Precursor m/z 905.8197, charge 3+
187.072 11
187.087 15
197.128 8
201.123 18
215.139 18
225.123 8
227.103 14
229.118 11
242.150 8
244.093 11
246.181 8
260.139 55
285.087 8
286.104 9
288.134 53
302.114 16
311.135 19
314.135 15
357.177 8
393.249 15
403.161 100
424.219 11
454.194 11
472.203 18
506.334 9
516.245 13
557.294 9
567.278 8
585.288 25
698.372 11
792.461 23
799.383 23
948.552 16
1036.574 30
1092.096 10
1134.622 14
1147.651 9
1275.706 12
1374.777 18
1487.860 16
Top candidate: TWDLQPESSAIIVQNKEGNVLFVK
Est. probability: 0.90
Modified residues: none | Monoisotopic mass: 2714.4279 Da | Precursor mass error: +3.4 ppm | Observed mass: 2714.437 Da | Order taken from the database: T1-W2, P6-I11, N15-V20, V23-K24
Fragment ions: 246.181 y2, 393.249 y3, 197.128 y3 2+, 506.334 y4, 1147.651 y10, 1275.706 y11, 1374.777 y12, 1487.860 y13, 1036.574 y19 2+, 288.134 b2, 403.161 b3, 516.245 b4, 792.461 y14-NH3 2+, 1092.096 y20-NH3 2+, 260.139 a2, 187.072 internal EG, 201.123 internal DL-CO, 227.103 internal PE, 229.118 internal DL, 242.150 internal LQ, 302.114 internal WD, 314.135 internal PES, 357.177 internal DLQ, 472.203 internal PESSA, 585.288 internal PESSAI

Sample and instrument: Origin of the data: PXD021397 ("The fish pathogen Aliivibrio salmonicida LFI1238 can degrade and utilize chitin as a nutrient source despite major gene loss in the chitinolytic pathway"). Biological source: Aliivibrio salmonicida LFI1238. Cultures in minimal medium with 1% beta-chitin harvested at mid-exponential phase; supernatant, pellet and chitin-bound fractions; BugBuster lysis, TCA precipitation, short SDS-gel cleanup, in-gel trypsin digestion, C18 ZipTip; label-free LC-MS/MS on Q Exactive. Experimental condition: strain: LFI1238; medium: minimal medium with 1% beta-chitin as sole carbon source; time: mid-exponential phase. Proteins were digested with trypsin. Mass spectrometer Q Exactive, fragmentation HCD.